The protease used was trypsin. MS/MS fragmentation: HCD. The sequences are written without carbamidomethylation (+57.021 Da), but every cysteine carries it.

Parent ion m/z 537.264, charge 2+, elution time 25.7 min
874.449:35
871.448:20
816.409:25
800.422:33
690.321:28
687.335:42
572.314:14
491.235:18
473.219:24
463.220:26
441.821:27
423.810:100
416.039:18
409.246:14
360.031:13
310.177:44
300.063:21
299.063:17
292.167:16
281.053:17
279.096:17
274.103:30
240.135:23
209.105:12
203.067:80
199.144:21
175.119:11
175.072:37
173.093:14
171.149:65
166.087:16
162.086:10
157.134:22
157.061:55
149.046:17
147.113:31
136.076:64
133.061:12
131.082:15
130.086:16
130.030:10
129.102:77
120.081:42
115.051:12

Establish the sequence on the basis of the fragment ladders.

Given a precursor m/z of 537.264 and a charge of 2+, the neutral mass equals 1072.513 Da.

y ions read from the C-terminal end; the starting point is water plus a proton (19.018):
y1 147.113: +128.095 = K
y2 310.177: +163.064 = Y
y3 409.246: +99.069 = V
y4 572.314: +163.068 = Y
y5 687.335: +115.021 = D
y6 800.422: +113.087 = L/I
y7 871.448: +71.026 = A
Whole peptide (MH+) minus the last y ion: 202.07 = a gap that could be A + M, or D + S

The b ladder begins at 1.007 (a proton) and is read from the N-terminus:
b2 203.067: +202.060 = a gap that could be A + M, or D + S
b3 274.103: +71.036 = A

That gives {202.060}ALDYVYK; these steps do not settle the rest. L stands for leucine or isoleucine, which have the same mass.

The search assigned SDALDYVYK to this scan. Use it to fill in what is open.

Gap 202.060 -> SD (202.059)
Total: 1072.508 Da calculated, 1072.513 Da from the precursor.

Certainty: confident
Fragment annotation:
* 147.113 = y1
* 310.177 = y2
* 409.246 = y3
* 572.314 = y4
* 687.335 = y5
* 800.422 = y6
* 871.448 = y7
* 203.067 = b2
* 274.103 = b3
* 129.102 = y1-H2O
* 130.086 = y1-NH3
* 292.167 = y2-H2O
* 175.072 = a2
* 463.220 = int. ALDY
* 136.076 = imm(Y)